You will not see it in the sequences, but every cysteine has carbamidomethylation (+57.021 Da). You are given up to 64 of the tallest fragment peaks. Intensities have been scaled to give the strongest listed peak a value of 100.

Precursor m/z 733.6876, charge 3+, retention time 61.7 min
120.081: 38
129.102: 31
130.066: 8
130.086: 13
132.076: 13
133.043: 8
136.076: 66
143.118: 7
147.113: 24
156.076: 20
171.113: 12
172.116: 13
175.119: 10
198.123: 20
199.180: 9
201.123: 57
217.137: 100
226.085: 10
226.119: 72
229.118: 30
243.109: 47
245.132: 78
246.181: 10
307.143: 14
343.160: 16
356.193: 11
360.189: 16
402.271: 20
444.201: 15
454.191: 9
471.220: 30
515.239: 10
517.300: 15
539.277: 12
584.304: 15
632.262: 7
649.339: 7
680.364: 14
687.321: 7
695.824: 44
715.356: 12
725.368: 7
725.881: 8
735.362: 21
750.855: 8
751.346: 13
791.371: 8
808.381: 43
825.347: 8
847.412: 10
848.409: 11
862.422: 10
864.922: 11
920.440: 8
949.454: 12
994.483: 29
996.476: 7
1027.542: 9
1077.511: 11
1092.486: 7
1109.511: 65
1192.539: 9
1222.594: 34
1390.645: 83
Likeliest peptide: DLNQLPQPTDQSFSLAHCK
Est. probability: 99%
Could also be: nothing close
Chemical formula: C94H147N27O32S | Theoretical neutral mass: 2198.0426 Da | Mass error: -0.7 ppm | Matched intensity: 42% | From protein: Integrin beta (LOC127368572, A0A8P4KA38) | Residues: 682-700 | Measured neutral mass: 2198.041 Da
Annotated peaks: y(12) 1390.645; a(2) 201.123; y(12)++ 695.824; y(14)++ 808.381; imm F 120.081; y(1)-H2O 129.102; b(4) 471.220; b(2) 229.118; y(1) 147.113; b(3) 343.160; b(5) 584.304; y(3) 444.201; y(2) 307.143; y(13)-NH3++ 751.346; y(1)-NH3 130.086; y(6) 715.356; y(8) 949.454; int. LNQ 356.193; y(9) 1077.511; y(15)++ 864.922; y(4) 515.239; y(7) 862.422; b(4)-NH3 454.191; y(10) 1192.539; y(16)-NH3++ 920.440; y(13)-H2O++ 750.855; imm C(cam) 133.043
Likely also present: MLIDGQEYDGVVK (2+, m/z 733.86): b(2) 245.132; y(2) 246.181; y(4) 402.271; y(5) 517.300; y(6) 680.364; y(9) 994.483; y(10) 1109.511; y(11) 1222.594

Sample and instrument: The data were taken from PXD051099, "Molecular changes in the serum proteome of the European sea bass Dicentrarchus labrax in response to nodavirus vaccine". The specimen is from Dicentrarchus labrax. Recorded for this sample: material: blood serum. Cleaved with trypsin. The mass spectrometer used for acquisition was Orbitrap Exploris 480.